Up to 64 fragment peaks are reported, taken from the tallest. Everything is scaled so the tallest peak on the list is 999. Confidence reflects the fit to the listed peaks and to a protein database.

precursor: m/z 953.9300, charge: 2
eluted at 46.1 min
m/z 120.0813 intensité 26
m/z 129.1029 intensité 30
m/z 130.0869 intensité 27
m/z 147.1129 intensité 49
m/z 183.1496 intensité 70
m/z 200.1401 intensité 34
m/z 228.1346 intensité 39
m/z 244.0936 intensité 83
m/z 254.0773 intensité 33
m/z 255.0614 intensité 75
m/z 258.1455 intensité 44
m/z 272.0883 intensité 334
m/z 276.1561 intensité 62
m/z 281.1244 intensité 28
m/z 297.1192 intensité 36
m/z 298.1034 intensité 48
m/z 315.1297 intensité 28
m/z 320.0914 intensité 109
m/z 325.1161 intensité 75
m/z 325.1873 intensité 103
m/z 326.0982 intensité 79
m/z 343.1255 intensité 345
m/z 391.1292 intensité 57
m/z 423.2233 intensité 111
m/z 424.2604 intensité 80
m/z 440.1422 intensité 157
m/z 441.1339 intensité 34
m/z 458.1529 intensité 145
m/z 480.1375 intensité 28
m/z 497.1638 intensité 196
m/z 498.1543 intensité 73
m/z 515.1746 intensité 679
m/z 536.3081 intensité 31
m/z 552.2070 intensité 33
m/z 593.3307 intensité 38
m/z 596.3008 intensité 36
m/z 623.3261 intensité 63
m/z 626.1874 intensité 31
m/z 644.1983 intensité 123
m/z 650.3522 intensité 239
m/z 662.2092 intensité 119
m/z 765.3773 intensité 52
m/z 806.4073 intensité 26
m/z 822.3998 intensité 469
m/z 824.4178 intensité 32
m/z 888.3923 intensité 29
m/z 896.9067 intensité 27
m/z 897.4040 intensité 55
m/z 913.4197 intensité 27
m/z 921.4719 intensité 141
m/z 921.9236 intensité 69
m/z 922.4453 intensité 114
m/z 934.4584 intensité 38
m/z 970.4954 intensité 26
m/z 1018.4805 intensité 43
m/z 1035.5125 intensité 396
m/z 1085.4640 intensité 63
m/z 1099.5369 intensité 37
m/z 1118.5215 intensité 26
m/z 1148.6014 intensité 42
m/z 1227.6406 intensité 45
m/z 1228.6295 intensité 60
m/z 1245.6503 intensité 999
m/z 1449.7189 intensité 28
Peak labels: 1245.65 = y(12)+, 822.40 = y(8)+, 1035.51 = y(10)+, 650.35 = y(6)+, 921.47 = y(9)+, 644.20 = b(6)-H2O+, 662.21 = b(6)+, 423.22 = y(3)+, 325.19 = int PIN, 244.09 = int ADG, 623.33 = y(12)++, 1085.46 = b(10)+, 276.16 = y(2)+, 1228.63 = y(12)-NH3+, 765.38 = y(7)+, 147.11 = y(1)+, 1227.64 = y(12)-H2O+, 258.15 = y(2)-H2O+, 1018.48 = y(10)-NH3+, 1148.60 = y(11)+, 228.13 = int IN, 593.33 = y(5)+, 596.30 = int PINVGD, 200.14 = int IN-CO, 536.31 = y(4)+, 129.10 = y(1)-H2O+, 130.09 = y(1)-NH3+, 120.08 = imm. F
Ranking: {"(carb)-N(deam)EADGMPINVGDGGLFEK": "very high"}
Precursor error: +2.1 ppm; Backbone bonds with an ion: 12 of 17; Source protein: Ciliary neurotrophic factor (CNTF, P26441); Neutral mass: 1905.845 Da; Residues the ladder does not order: N1-M6

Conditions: Species sampled: Homo sapiens. Cleaved with trypsin. MS2 fragmentation method: HCD.